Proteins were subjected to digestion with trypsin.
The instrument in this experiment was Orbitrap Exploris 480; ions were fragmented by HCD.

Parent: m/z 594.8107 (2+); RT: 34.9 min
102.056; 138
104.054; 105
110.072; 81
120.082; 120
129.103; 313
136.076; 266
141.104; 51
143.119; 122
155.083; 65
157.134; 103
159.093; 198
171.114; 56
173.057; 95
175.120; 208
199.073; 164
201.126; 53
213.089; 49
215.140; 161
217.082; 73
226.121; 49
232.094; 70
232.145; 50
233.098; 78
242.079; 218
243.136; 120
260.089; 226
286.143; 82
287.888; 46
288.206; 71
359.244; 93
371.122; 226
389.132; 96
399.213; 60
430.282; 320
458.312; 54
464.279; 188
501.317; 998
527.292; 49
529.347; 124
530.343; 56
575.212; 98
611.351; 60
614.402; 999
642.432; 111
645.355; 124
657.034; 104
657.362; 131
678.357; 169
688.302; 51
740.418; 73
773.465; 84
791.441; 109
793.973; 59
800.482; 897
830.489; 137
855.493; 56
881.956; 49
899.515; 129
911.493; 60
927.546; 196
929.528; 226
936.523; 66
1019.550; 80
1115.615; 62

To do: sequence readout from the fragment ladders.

At charge 2+, a precursor m/z of 594.8107 gives a neutral mass of 1187.607 Da.

Reading the y ions from the C-terminus, with water plus a proton (19.018) as the start:
y1 175.120: +156.102 = R
y2 288.206: +113.086 = L/I
y3 359.244: +71.038 = A
y4 430.282: +71.038 = A
y5 501.317: +71.035 = A
y6 614.402: +113.085 = L/I
y7 800.482: +186.080 = W
y8 929.528: +129.046 = E
Whole peptide (MH+) minus the last y ion: 259.09 = a gap that may be M + Q (this step gives no order)

b series, N-terminal residue first, counted from a proton (1.007):
b2 173.057: +172.050 = a gap that may be D + G (this step gives no order)
b3 260.089: +87.032 = S
b4 389.132: +129.043 = E
b5 575.212: +186.080 = W
b6 688.302: +113.090 = L/I

Reading, N- to C-terminus: [172.050]SEWLAAALR (unresolved stretches are given as masses). Each L may be isoleucine.

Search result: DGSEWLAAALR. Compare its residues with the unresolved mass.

DG weighs 172.048, for the gap of 172.050.
Its calculated mass is 1187.593 Da, and the precursor gives 1187.607.

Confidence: 99%
Fragment ions: {"y1+ +R": 175.120, "y2+ +L": 288.206, "y3+ +A": 359.244, "y4+ +A": 430.282, "y5+ +A": 501.317, "y6+ +L": 614.402, "y7+ +W": 800.482, "y8+ +E": 929.528, "b2+ +DG": 173.057, "b3+ +S": 260.089, "b4+ +E": 389.132, "b5+ +W": 575.212, "b6+ +L": 688.302, "b3-H2O+": 242.079, "b4-H2O+": 371.122, "a3+": 232.094, "internal SE-H2O": 199.073, "internal SE": 217.082, "imm. E": 102.056, "imm. W": 159.093}